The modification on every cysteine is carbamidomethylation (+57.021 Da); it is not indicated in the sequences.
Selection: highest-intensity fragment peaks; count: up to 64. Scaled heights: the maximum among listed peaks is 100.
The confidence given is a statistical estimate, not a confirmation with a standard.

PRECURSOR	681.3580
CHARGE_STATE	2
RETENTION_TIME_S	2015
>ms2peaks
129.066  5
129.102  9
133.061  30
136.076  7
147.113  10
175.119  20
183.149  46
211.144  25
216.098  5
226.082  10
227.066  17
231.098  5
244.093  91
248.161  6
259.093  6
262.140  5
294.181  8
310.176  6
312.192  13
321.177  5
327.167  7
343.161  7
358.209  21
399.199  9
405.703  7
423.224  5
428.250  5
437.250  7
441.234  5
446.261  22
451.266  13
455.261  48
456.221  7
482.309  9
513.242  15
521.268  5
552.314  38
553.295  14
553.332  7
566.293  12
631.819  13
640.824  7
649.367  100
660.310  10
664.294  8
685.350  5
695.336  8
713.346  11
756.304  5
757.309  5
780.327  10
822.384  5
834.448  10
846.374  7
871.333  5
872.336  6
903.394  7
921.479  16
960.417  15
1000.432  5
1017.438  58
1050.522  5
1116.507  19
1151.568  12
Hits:
1) PLTQ(deam)SGGAPPPPGGK - 0.99
Modifications: deamidation on Q4 | Elemental formula: C60H96N16O20 | Precursor mass error: +2.0 ppm | Matched intensity: 43% | Bonds covered: 9 of 14 | Protein: Microtubule-associated protein 1B (MAP1B, P46821) | Protein positions: 2122-2136 | Protein's organism: Homo sapiens | Neutral mass: 1360.701 Da
Peak annotations:
129.066: int(GA)
129.102: y1-H2O
147.113: y1
183.149: a2
211.144: b2
231.098: int(TQ(deam))
294.181: b3-H2O
312.192: b3
358.209: y4
423.224: b4-H2O
441.234: b4
455.261: y5
552.314: y6
649.367: y7
685.350: a8
695.336: b8-H2O
713.346: b8
834.448: y10
921.479: y11
1050.522: y12
1151.568: y13

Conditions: The origin of the sample is Homo sapiens. Sample details: clinical group: histologically normal; time: fetal; material: brain; extract: basic reversed-phase peptide fractionation; method: basic reversed-phase fractionation, LTQ Orbitrap Elite; fraction: 16. The proteins were cleaved with trypsin. Frag. method: HCD.